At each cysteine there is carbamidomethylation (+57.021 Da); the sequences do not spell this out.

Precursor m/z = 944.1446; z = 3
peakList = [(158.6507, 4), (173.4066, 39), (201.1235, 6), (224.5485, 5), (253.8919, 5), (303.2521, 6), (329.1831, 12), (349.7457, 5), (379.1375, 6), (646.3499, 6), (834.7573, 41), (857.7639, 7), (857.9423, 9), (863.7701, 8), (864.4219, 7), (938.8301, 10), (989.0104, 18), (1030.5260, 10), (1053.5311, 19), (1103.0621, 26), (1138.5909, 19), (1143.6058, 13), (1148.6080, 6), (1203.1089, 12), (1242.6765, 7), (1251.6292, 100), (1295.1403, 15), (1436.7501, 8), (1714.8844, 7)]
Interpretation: AGLSPEAVEYVFMGHVLQAGQGQ[Deamidated]ITAR (80%); else AGLSPEAVEYVFMGHVLQ[Deamidated]AGQGQITAR (5%)
Protein: Probable acetyl-CoA acetyltransferase (FEAC_16510, A0A0D8FTW0)
Taxon: Ferrimicrobium acidiphilum
Measured neutral mass: 2829.412 Da
Identified fragments (top candidate):
y23^2+ 1251.6292
y20^2+ 1103.0621
y21^2+ 1138.5909
y19^2+ 1053.5311
y18^2+ 989.0104
y24^2+ 1295.1403
y11 1143.6058
y22^2+ 1203.1089
b4 329.1831
y10 1030.5260
y16^2+ 857.9423
y24^3+ 863.7701
y14 1436.7501
y16 1714.8844
y12 1242.6765
y6 646.3499
internal LS 201.1235

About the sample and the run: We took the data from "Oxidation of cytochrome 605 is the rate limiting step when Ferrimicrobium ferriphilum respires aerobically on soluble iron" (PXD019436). The biological source of the sample is Ferrimicrobium acidiphilum DSM 19497. Sample details: strain: DSM 19497; material: cells. Protein digestion was performed with trypsin. MS/MS on Orbitrap Fusion, fragmentation by HCD.